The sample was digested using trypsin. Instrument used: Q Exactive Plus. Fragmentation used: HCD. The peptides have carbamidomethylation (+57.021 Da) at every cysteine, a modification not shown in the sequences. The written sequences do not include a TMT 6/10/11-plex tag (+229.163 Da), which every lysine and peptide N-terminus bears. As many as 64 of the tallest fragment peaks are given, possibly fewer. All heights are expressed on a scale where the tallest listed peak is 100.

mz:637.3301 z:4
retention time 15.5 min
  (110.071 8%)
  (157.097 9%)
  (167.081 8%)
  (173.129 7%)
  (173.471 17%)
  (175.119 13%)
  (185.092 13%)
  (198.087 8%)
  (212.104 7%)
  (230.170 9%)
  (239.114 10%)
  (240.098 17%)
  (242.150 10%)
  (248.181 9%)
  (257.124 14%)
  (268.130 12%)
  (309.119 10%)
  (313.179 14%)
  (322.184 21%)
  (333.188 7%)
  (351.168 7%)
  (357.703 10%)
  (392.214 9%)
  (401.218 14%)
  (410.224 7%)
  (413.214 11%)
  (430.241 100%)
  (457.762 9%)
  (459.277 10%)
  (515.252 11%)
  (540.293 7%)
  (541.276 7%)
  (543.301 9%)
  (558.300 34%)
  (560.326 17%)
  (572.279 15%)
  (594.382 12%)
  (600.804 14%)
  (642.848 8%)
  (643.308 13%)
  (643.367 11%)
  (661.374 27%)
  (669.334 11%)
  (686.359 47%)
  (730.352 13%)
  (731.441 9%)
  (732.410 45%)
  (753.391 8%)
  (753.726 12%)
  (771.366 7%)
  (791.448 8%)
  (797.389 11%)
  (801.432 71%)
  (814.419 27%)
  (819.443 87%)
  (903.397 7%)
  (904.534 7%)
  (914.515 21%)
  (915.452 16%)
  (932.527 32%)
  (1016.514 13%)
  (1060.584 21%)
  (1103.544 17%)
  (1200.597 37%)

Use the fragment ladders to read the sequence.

For precursor m/z 637.3301 and charge 4+: neutral mass 2545.291 Da.

y fragments, read from the C-terminus, starting with one water and one proton (19.018):
y1 175.119: +156.101 = R
y3 333.188: +158.069 = tentatively A + S, or G + T, order unknown
y4 430.241: +97.053 = P
y5 558.300: +128.059 = Q
y6 686.359: +128.059 = Q
y7 814.419: +128.060 = Q
y9 1016.514: +202.095 = tentatively A + M, or T + T, order unknown
y10 1103.544: +87.030 = S
y11 1200.597: +97.053 = P
From the final y ion to the whole peptide (MH+): 1345.70 = a gap of unknown composition

Reading the b ions from the N-terminus, with a proton (1.007) as the start:
b2 459.277: +458.270 = tentatively Q + T, after taking off the terminal +229.16, order unknown
b3 560.326: +101.049 = T
b4 661.374: +101.048 = T
b5 732.410: +71.036 = A
b6 819.443: +87.033 = S
b7 932.527: +113.084 = L/I
b8 1060.584: +128.057 = Q

Given the precursor mass, the b ion at 1060.584 and the y ion at 1200.597 break bonds that are 286.12 apart: a gap of unknown composition

Result: {458.270}TTASLQ{286.12}PS{202.095}QQQP{158.069}R, incomplete where a mass is shown. L stands for leucine or isoleucine, which have the same mass.

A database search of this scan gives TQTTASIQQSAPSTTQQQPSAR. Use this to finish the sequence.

458.270 Da is (tmt)-TQ, whose residues add up to 458.269.
286.12 Da is QSA, whose residues add up to 286.128.
202.095 Da is TT, whose residues add up to 202.095.
158.069 Da is SA, whose residues add up to 158.069.
Peptide mass: 2545.294 Da (calculated).

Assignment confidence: 99%
Matched peaks:
mz,ion
157.097,PS-CO internal
167.081,PS-H2O internal
175.119,y1+
185.092,PS internal
230.170,intact tag
242.150,IQ internal
257.124,QQ internal
333.188,y3+
413.214,y4-NH3+
430.241,y4+
459.277,b2+
540.293,y5-H2O+
541.276,y5-NH3+
543.301,b3-NH3+
558.300,y5+
560.326,b3+
600.804,y11++
643.308,PSTTQQ internal
643.367,b4-H2O+
661.374,b4+
669.334,y6-NH3+
686.359,y6+
732.410,b5+
791.448,a6+
797.389,y7-NH3+
801.432,b6-H2O+
814.419,y7+
819.443,b6+
904.534,a7+
914.515,b7-H2O+
932.527,b7+
1016.514,y9+
1060.584,b8+
1103.544,y10+
1200.597,y11+